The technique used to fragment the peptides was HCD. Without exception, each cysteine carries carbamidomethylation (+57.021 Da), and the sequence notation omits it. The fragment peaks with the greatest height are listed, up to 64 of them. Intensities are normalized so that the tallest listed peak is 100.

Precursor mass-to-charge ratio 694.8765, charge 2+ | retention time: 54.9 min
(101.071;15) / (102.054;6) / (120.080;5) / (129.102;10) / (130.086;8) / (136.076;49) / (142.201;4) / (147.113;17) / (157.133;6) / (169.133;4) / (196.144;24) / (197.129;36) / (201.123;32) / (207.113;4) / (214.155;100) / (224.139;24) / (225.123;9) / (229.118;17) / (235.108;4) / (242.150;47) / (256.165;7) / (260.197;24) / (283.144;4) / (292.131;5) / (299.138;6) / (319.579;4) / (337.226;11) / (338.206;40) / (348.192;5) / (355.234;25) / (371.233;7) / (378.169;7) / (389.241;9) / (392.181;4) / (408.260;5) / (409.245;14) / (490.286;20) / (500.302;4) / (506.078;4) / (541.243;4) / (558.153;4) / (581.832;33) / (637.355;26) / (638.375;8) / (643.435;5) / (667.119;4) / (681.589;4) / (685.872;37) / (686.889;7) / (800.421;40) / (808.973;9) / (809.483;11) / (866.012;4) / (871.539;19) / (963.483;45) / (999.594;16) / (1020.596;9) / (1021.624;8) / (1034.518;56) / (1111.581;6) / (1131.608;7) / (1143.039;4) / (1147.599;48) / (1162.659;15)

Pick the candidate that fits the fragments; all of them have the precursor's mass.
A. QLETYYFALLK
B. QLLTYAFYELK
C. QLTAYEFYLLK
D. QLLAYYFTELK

Option D. Number of matched b and y ions: 4 for A, 7 for B, 4 for C and 11 for D.

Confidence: 99%
Matched peaks:
214.155,a2
1034.518,y8
136.076,immonium Y
1147.599,y9
242.150,b2
963.483,y7
800.421,y6
338.206,b3-NH3
685.872,precursor-H2O²⁺
637.355,y5
355.234,b3
224.139,b2-H2O
260.197,y2
490.286,y4
147.113,y1
101.071,a1
409.245,b4-NH3
337.226,b3-H2O
129.102,y1-H2O
225.123,b2-NH3
389.241,y3
130.086,y1-NH3
378.169,int FTE
371.233,y3-H2O
102.054,immonium E
408.260,b4-H2O
120.080,immonium F
348.192,int LAY
235.108,int AY
207.113,int AY-CO